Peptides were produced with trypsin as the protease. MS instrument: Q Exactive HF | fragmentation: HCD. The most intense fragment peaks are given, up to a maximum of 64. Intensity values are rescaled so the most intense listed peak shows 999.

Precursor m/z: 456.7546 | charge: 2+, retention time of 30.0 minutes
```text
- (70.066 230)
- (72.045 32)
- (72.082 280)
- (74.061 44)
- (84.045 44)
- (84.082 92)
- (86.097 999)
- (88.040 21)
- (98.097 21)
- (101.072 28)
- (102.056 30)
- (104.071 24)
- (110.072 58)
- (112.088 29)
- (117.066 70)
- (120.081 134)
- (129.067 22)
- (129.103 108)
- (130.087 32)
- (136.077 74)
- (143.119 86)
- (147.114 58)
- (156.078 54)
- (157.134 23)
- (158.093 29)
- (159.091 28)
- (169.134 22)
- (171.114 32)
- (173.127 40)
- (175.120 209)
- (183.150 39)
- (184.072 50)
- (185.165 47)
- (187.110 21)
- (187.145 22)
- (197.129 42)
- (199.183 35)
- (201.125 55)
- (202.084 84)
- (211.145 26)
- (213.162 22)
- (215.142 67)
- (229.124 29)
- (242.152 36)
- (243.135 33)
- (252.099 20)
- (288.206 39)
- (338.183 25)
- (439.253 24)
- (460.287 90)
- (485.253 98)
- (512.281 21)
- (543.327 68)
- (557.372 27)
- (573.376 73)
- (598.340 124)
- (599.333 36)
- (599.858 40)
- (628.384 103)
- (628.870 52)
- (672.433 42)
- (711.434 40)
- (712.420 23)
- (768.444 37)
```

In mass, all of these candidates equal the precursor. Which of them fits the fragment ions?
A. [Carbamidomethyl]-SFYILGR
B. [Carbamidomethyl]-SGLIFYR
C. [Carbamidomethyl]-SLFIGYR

Answer: B

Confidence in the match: 85%
Ion assignments: 86.097 = imm(L/I), 175.120 = y1, 120.081 = imm(F), 598.340 = y4, 485.253 = y3, 143.119 = int(GL-CO), 202.084 = b2, 136.077 = imm(Y), 117.066 = a1, 184.072 = b2-H2O, 768.444 = y6, 171.114 = int(GL), 112.088 = imm(R-NH3), 158.093 = y1-NH3, 338.183 = y2